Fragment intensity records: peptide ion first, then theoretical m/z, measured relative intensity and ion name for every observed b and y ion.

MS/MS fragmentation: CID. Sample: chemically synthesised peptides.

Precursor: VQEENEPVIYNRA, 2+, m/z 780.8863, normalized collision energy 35
```text
mz=1333.638 int=22 [y11],
mz=1315.616 int=4 [b11],
mz=1204.596 int=12 [y10],
mz=1201.573 int=17 [b10],
mz=1075.553 int=14 [y9],
mz=1038.510 int=50 [b9],
mz=961.510 int=12 [y8],
mz=925.426 int=31 [b8],
mz=832.468 int=100 [y7],
mz=826.358 int=2 [b7],
mz=736.362 int=27 [b12^2+],
mz=735.415 int=7 [y6],
mz=731.352 int=13 [y12^2+],
mz=729.305 int=42 [b6],
mz=667.323 int=11 [y11^2+],
mz=636.346 int=64 [y5],
mz=602.801 int=2 [y10^2+],
mz=600.262 int=5 [b5],
mz=523.262 int=100 [y4],
mz=486.219 int=7 [b4],
mz=360.199 int=22 [y3],
mz=357.177 int=2 [b3],
mz=246.156 int=2 [y2],
mz=228.134 int=3 [b2]
```

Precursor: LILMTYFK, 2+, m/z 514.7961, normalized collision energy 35
```text
mz=915.501 int=2 [y7],
mz=802.417 int=100 [y6],
mz=689.333 int=14 [y5],
mz=572.348 int=1 [b5],
mz=558.292 int=6 [y4],
mz=471.300 int=3 [b4],
mz=457.245 int=2 [y3],
mz=401.712 int=3 [y6^2+],
mz=340.259 int=6 [b3],
mz=227.175 int=27 [b2]
```

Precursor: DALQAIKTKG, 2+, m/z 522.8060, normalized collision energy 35
```text
mz=858.541 int=6 [y8],
mz=841.478 int=36 [b8],
mz=745.457 int=43 [y7],
mz=740.430 int=8 [b7],
mz=617.398 int=58 [y6],
mz=612.335 int=21 [b6],
mz=546.361 int=26 [y5],
mz=499.251 int=33 [b5],
mz=485.290 int=100 [b9^2+],
mz=465.293 int=63 [y9^2+],
mz=433.277 int=31 [y4],
mz=429.774 int=52 [y8^2+],
mz=428.214 int=16 [b4],
mz=421.243 int=8 [b8^2+],
mz=373.232 int=9 [y7^2+],
mz=305.182 int=13 [y3],
mz=300.155 int=22 [b3],
mz=204.134 int=8 [y2],
mz=187.071 int=18 [b2]
```

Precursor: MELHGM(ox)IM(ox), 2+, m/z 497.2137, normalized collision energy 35
```text
mz=862.380 int=11 [y7],
mz=828.374 int=100 [b7],
mz=733.337 int=37 [y6],
mz=715.290 int=39 [b6],
mz=620.253 int=12 [y5],
mz=568.255 int=4 [b5],
mz=511.233 int=19 [b4],
mz=483.194 int=27 [y4],
mz=431.694 int=12 [y7^2+],
mz=426.173 int=6 [y3],
mz=414.691 int=5 [b7^2+],
mz=374.174 int=6 [b3],
mz=367.172 int=1 [y6^2+],
mz=358.149 int=2 [b6^2+],
mz=279.137 int=35 [y2],
mz=261.090 int=20 [b2],
mz=166.053 int=42 [y1]
```

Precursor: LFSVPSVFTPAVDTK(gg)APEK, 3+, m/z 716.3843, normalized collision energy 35
```text
mz=1169.616 int=4 [y10],
mz=1017.531 int=3 [y18^2+],
mz=1001.526 int=2 [y8],
mz=943.997 int=43 [y17^2+],
mz=902.458 int=5 [y7],
mz=900.481 int=6 [y16^2+],
mz=850.946 int=100 [y15^2+],
mz=802.420 int=3 [y14^2+],
mz=787.431 int=2 [y6],
mz=758.904 int=2 [y13^2+],
mz=686.383 int=2 [y5],
mz=635.836 int=3 [y11^2+],
mz=631.345 int=3 [b6],
mz=585.312 int=9 [y10^2+],
mz=451.733 int=2 [y7^2+],
mz=447.260 int=5 [b4],
mz=444.245 int=2 [y4],
mz=373.208 int=3 [y3],
mz=348.192 int=3 [b3],
mz=261.160 int=9 [b2]
```

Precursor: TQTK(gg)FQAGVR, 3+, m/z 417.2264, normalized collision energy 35
```text
mz=720.367 int=4 [b5],
mz=677.373 int=5 [y6],
mz=574.812 int=4 [y9^2+],
mz=573.299 int=9 [b4],
mz=538.280 int=1 [b9^2+],
mz=530.305 int=20 [y5],
mz=510.783 int=87 [y8^2+],
mz=488.746 int=2 [b8^2+],
mz=460.235 int=29 [b7^2+],
mz=424.717 int=4 [b6^2+],
mz=402.246 int=100 [y4],
mz=360.687 int=19 [b5^2+],
mz=339.190 int=15 [y6^2+],
mz=331.161 int=68 [b3],
mz=287.153 int=4 [b4^2+],
mz=274.187 int=3 [y2],
mz=265.656 int=6 [y5^2+],
mz=230.114 int=30 [b2],
mz=201.627 int=2 [y4^2+],
mz=175.119 int=4 [y1]
```

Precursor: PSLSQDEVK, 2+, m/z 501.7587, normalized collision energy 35
```text
mz=905.457 int=63 [y8],
mz=856.405 int=15 [b8],
mz=818.425 int=100 [y7],
mz=757.336 int=35 [b7],
mz=705.341 int=92 [y6],
mz=628.294 int=31 [b6],
mz=618.309 int=15 [y5],
mz=513.267 int=4 [b5],
mz=490.251 int=8 [y4],
mz=453.232 int=1 [y8^2+],
mz=409.716 int=3 [y7^2+],
mz=385.208 int=6 [b4],
mz=375.224 int=17 [y3],
mz=298.176 int=9 [b3],
mz=246.181 int=39 [y2],
mz=185.092 int=25 [b2],
mz=147.113 int=4 [y1]
```

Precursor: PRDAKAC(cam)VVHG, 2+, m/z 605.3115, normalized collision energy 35
```text
mz=997.525 int=29 [b9],
mz=956.462 int=4 [y9],
mz=898.456 int=7 [b8],
mz=841.435 int=2 [y8],
mz=642.303 int=2 [y6],
mz=639.357 int=2 [b6],
mz=571.266 int=2 [y5],
mz=568.320 int=100 [b5],
mz=556.785 int=5 [y10^2+],
mz=499.266 int=3 [b9^2+],
mz=449.732 int=2 [b8^2+],
mz=440.225 int=2 [b4],
mz=369.188 int=3 [b3],
mz=312.167 int=2 [y3],
mz=254.161 int=3 [b2],
mz=213.098 int=11 [y2]
```

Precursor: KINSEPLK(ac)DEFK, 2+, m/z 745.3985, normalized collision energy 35
```text
mz=1361.695 int=21 [y11],
mz=1343.684 int=10 [b11],
mz=1248.611 int=42 [y10],
mz=1196.616 int=24 [b10],
mz=1134.568 int=19 [y9],
mz=1067.573 int=26 [b9],
mz=1047.536 int=11 [y8],
mz=952.546 int=11 [b8],
mz=918.493 int=100 [y7],
mz=821.440 int=3 [y6],
mz=782.441 int=6 [b7],
mz=708.356 int=10 [y5],
mz=681.351 int=3 [y11^2+],
mz=672.346 int=2 [b11^2+],
mz=624.809 int=2 [y10^2+],
mz=598.812 int=2 [b10^2+],
mz=572.304 int=22 [b5],
mz=538.251 int=13 [y4],
mz=459.750 int=2 [y7^2+],
mz=443.261 int=1 [b4],
mz=423.224 int=8 [y3],
mz=356.229 int=2 [b3],
mz=294.181 int=9 [y2],
mz=242.186 int=2 [b2]
```

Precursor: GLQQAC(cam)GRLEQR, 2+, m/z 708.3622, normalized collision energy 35
```text
mz=1241.606 int=20 [b11],
mz=1113.547 int=100 [b10],
mz=989.495 int=2 [y8],
mz=984.504 int=5 [b9],
mz=918.457 int=2 [y7],
mz=871.420 int=9 [b8],
mz=758.427 int=2 [y6],
mz=701.405 int=2 [y5],
mz=679.852 int=7 [y11^2+],
mz=658.298 int=1 [b6],
mz=623.309 int=5 [y10^2+],
mz=559.280 int=5 [y9^2+],
mz=545.304 int=11 [y4],
mz=498.267 int=4 [b5],
mz=495.251 int=4 [y8^2+],
mz=459.732 int=2 [y7^2+],
mz=436.214 int=1 [b8^2+],
mz=432.220 int=5 [y3],
mz=427.230 int=1 [b4],
mz=379.717 int=1 [y6^2+],
mz=303.178 int=44 [y2],
mz=299.171 int=3 [b3]
```

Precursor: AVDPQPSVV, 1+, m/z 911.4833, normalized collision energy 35
```text
mz=794.404 int=100 [b8],
mz=741.378 int=20 [y7],
mz=695.336 int=7 [b7],
mz=626.351 int=55 [y6],
mz=608.304 int=4 [b6],
mz=529.298 int=1 [y5],
mz=511.251 int=19 [b5],
mz=401.239 int=18 [y4],
mz=383.193 int=2 [b4]
```

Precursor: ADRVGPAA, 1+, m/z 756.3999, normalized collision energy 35
```text
mz=685.363 int=32 [y7],
mz=667.352 int=8 [b7],
mz=596.315 int=3 [b6],
mz=570.336 int=100 [y6],
mz=499.262 int=10 [b5],
mz=442.241 int=4 [b4],
mz=414.235 int=7 [y5],
mz=343.172 int=12 [b3],
mz=315.166 int=6 [y4],
mz=258.145 int=6 [y3]
```